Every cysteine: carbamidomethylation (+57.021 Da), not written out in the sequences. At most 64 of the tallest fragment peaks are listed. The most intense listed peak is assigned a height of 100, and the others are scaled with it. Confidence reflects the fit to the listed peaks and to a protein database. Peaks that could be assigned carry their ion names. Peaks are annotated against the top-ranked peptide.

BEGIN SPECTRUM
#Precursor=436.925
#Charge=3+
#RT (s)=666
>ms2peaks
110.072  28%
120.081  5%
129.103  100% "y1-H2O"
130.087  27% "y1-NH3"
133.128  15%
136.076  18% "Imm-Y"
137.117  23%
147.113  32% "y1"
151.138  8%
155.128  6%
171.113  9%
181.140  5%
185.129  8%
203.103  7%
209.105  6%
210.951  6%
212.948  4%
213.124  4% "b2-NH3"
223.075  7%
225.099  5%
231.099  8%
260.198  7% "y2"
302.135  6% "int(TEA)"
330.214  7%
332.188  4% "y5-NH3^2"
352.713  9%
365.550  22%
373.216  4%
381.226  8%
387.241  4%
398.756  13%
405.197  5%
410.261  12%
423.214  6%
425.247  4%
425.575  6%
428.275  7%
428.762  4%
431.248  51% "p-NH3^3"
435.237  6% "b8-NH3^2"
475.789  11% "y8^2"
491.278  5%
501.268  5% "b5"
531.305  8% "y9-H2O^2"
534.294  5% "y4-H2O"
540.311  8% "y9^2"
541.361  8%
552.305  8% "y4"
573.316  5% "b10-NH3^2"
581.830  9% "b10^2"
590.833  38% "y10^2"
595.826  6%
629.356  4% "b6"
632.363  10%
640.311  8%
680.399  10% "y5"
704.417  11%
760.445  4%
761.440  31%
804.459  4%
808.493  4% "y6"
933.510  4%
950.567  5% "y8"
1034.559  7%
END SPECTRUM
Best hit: KTEAAKKEYLK [99%]
Calculated mass: 1307.7449 Da | Share of listed intensity explained: 51% | Bonds covered: 8 of 10 | Order taken from the database: E8-Y9

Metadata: The sample derives from Homo sapiens. Conditions of this sample: extract: whole proteome; method: triplex SILAC (light/medium/heavy), basic reversed-phase fractionation, Q Exactive; silac mix: light DMSO, medium lenalidomide 1 uM, heavy lenalidomide 10 uM; fraction: 12. Cleavage enzyme: trypsin. Fragmentation was done with HCD.